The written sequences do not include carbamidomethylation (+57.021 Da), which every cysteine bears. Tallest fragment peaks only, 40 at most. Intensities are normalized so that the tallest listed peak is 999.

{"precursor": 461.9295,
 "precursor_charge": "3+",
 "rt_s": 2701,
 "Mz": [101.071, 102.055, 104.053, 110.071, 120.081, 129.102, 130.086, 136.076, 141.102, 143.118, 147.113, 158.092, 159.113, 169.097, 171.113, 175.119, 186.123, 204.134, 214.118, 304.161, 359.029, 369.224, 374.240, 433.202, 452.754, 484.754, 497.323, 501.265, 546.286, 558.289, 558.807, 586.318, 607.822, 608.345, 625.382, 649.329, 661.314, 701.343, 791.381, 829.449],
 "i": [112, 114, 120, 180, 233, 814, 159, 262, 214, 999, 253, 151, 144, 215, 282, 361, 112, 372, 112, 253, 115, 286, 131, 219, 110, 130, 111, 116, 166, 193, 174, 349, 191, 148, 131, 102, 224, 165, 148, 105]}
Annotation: [(175.119, "y1 +R"), (369.224, "y3 +PP"), (497.323, "y4 +K"), (625.382, "y5 +Q"), (558.807, "y9 2+"), (608.345, "y10 2+ +V"), (169.097, "b2 +PA"), (158.092, "y1-NH3"), (141.102, "a2"), (101.071, "Q immonium"), (136.076, "Y immonium")]
Ranking:
1. PAVYTQVQKPPR - 0.99
Elemental formula: C63H102N18O17; Mass error: -0.3 ppm; Share of listed intensity explained: 25%; Backbone bonds with an ion: 6 of 11; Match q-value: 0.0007; Protein match: Cadherin-5 (Cdh5, P55284); Protein positions: 682-693

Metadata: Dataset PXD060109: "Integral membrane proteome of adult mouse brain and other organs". Sample from Mus musculus. The sample: genotype: wild type; material: lung; extract: integral membrane fraction (carbonate-extracted); time: adult. Peptides were generated by digestion with trypsin.